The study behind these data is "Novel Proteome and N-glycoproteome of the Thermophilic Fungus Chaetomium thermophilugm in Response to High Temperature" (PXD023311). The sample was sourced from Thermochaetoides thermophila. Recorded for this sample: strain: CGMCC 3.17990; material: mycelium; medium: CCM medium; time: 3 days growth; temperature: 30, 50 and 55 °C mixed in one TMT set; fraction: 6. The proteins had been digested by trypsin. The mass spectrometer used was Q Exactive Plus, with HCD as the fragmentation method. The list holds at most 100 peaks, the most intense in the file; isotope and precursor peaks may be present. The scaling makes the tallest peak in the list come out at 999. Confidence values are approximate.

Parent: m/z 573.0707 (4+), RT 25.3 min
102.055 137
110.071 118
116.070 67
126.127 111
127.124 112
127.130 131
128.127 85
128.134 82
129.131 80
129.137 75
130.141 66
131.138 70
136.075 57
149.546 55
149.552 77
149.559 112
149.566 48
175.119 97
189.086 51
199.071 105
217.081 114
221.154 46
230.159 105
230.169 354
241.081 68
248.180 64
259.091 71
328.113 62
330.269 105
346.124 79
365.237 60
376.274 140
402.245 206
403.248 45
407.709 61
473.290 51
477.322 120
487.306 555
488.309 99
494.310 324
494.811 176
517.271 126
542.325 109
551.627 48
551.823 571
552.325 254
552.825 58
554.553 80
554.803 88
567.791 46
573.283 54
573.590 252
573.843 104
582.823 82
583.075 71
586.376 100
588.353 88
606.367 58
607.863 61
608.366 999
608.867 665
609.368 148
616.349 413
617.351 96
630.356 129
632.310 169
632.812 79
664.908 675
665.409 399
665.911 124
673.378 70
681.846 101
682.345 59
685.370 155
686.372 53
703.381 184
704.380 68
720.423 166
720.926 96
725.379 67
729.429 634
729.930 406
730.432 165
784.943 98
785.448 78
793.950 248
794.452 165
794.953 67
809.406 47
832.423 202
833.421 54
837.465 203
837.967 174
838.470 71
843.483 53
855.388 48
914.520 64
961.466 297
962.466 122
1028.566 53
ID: K(+229.16)EESEEILDK(+229.16)IDNLR
Confidence: high
Could also be: none found
Modified residues: a TMT 6/10/11-plex tag on K1 and a TMT 6/10/11-plex tag on K10
Formula: C93[13C]8H171N23[15N]2O34
Calculated monoisotopic mass: 2288.2629 Da
Matched intensity: 81%
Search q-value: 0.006
Protein match: Probable endonuclease LCL3 (CTHT_0013430, G0S1F7)
Protein positions: 112-126
Species: Chaetomium thermophilum
Measured neutral mass: 2288.254 Da
Order not shown by the fragments: K1-E2, N13-L14
Matched peaks: {"608.366": "y8++", "664.908": "y9++", "608.867": "y8++ iso1", "729.429": "y10++", "551.823": "y7++", "487.306": "b2", "616.349": "b3", "729.930": "y10++ iso1", "665.409": "y9++ iso1", "230.169": "whole tag", "494.310": "y6++", "961.466": "b6", "552.325": "y7++ iso1", "793.950": "y11++", "402.245": "y3", "837.465": "y12++", "832.423": "b5", "703.381": "b4", "494.811": "y6++ iso1", "837.967": "y12++ iso1", "720.423": "y10-H2O++", "730.432": "y10++ iso2", "794.452": "y11++ iso1", "685.370": "b4-H2O", "609.368": "y8++ iso2", "102.055": "E immonium", "127.130": "reporter", "630.356": "y5", "517.271": "y4", "665.911": "y9++ iso2", "962.466": "b6 iso1", "217.081": "int. ES", "127.124": "reporter", "126.127": "reporter", "330.269": "a1", "199.071": "int. ES-H2O", "586.376": "int. LDK(+229.16)", "488.309": "b2 iso1", "784.943": "y11-H2O++", "175.119": "y1", "720.926": "y10-H2O++ iso1", "617.351": "b3 iso1", "588.353": "a3", "128.127": "reporter", "128.134": "reporter", "129.131": "reporter", "346.124": "int. EES", "785.448": "y11-H2O++ iso1", "129.137": "reporter", "259.091": "int. EE", "838.470": "y12++ iso2", "131.138": "reporter", "704.380": "b4 iso1", "241.081": "int. EE-H2O", "794.953": "y11++ iso2", "130.141": "reporter", "328.113": "int. EES-H2O", "407.709": "b5-H2O++", "552.825": "y7++ iso2", "833.421": "b5 iso1", "686.372": "b4-H2O iso1", "473.290": "int. DK(+229.16)", "189.086": "int. ES-CO", "403.248": "y3 iso1"}